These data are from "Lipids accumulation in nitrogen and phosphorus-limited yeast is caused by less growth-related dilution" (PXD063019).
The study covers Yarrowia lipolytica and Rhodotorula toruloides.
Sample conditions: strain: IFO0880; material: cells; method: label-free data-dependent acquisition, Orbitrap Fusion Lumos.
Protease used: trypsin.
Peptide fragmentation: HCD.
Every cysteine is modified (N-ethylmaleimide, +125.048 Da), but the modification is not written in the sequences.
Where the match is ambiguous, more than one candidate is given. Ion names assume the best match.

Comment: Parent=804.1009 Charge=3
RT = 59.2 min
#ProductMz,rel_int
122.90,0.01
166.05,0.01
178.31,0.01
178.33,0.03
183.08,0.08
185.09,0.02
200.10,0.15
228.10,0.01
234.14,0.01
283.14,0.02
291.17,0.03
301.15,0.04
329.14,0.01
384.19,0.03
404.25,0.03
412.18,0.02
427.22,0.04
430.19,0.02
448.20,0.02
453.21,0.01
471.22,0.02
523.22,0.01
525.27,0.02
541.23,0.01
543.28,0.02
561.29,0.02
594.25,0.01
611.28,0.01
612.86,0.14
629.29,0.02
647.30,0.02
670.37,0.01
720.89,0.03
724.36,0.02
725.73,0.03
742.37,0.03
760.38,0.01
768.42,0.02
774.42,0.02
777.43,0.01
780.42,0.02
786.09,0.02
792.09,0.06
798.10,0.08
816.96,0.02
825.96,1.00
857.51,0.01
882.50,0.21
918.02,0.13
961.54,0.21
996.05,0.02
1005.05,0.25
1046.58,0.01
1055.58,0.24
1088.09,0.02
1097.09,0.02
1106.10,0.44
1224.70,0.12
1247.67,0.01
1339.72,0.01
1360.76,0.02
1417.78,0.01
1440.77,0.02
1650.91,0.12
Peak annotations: 825.96 y16++, 1106.10 y22++, 1005.05 y20++, 1055.58 y21++, 961.54 y19++, 882.50 y17++, 200.10 b2, 612.86 y12++, 918.02 y18++, 1224.70 y12, 1650.91 y16, 798.10 precursor-H2O+++, 183.08 b2-NH3, 301.15 b3, 427.22 int PITD, 742.37 b8-H2O, 291.17 y3, 720.89 y14++, 384.19 b4-H2O, 404.25 y4, 1097.09 y22-H2O++, 1440.77 y14, 629.29 b7-H2O, 816.96 y16-H2O++, 283.14 b3-H2O, 996.05 y20-H2O++, 647.30 b7, 471.22 b5-H2O, 857.51 y9, 234.14 y2, 760.38 b8, 777.43 y15++, 670.37 y13++, 1046.58 y21-H2O++
Matches:
  AQTTSSAIPITDPNRPGSVILGSK - very strong
Chemical formula: C103H176N30O36; Mass error: -2.3 ppm; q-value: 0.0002; Neutral mass: 2409.281 Da; Order not shown by the fragments: A1-Q2, P13-R15, P16-I20, S23-K24